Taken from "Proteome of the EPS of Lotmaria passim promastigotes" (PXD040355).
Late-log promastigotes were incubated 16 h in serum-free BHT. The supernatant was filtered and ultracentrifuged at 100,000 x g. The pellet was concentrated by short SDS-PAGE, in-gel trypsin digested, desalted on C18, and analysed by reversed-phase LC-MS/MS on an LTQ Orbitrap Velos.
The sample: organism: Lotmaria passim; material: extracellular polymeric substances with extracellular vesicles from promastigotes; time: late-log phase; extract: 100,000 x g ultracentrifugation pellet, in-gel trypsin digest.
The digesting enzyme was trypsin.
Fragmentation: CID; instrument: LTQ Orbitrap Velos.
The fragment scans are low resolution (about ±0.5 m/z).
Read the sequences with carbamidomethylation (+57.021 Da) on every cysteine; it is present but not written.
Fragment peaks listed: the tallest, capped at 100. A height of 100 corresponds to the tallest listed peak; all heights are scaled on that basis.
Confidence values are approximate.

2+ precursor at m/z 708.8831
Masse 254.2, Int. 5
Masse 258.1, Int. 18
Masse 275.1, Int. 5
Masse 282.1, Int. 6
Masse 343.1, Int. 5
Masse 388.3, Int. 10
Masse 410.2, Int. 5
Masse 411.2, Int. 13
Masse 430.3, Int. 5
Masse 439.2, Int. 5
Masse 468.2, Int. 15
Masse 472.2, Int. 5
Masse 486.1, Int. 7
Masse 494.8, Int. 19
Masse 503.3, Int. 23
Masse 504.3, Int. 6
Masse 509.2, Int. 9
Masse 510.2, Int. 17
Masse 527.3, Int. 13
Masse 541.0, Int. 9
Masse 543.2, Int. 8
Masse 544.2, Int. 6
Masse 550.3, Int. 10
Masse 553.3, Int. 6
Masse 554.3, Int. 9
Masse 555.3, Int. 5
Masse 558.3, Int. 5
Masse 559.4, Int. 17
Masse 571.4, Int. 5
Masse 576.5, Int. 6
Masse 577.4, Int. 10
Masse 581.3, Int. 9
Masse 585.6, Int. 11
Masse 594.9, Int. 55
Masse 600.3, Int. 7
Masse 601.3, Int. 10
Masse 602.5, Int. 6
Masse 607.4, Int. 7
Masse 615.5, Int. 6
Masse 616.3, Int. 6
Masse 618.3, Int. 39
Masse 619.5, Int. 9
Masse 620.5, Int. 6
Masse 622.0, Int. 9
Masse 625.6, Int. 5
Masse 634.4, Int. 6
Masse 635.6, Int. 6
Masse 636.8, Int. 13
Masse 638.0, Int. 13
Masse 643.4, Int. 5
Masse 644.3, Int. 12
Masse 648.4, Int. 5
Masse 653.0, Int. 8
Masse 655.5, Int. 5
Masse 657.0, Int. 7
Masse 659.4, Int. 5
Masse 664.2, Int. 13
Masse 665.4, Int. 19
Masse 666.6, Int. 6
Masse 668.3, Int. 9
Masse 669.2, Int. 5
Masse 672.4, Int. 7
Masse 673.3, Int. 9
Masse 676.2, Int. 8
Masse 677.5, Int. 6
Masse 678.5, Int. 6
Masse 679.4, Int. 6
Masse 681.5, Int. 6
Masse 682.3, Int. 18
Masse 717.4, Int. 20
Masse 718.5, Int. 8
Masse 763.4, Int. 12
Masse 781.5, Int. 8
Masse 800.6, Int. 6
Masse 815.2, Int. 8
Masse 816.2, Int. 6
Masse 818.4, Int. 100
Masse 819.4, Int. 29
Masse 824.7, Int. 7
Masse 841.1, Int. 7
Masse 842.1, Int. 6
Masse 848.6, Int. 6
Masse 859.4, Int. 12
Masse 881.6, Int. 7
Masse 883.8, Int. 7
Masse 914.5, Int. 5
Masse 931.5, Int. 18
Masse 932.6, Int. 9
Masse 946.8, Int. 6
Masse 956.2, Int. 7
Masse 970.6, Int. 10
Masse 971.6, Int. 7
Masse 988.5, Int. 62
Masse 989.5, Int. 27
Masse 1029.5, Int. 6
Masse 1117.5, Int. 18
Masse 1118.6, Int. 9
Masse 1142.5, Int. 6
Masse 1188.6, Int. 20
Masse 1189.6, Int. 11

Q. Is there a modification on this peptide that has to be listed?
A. No modification to report.

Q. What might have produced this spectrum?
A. EVAEGLTVDDIKK
Probability: 99%

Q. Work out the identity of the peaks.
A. {"y2": 275.1, "b3-H2O": 282.1, "y3": 388.3, "b4-H2O": 411.2, "b5-H2O": 468.2, "b5": 486.1, "y9²⁺": 494.8, "y4": 503.3, "y4+i": 504.3, "y10²⁺": 559.4, "b6-H2O": 581.3, "y11²⁺": 594.9, "y5-H2O": 600.3, "y5-NH3": 601.3, "y5": 618.3, "y5+i": 619.5, "y12²⁺": 644.3, "a7": 672.4, "b7-H2O": 682.3, "y6": 717.4, "y6+i": 718.5, "y7": 818.4, "y7+i": 819.4, "y8": 931.5, "y8+i": 932.6, "y9": 988.5, "y9+i": 989.5, "b10": 1029.5, "y10": 1117.5, "y10+i": 1118.6, "b11": 1142.5, "y11": 1188.6, "y11+i": 1189.6}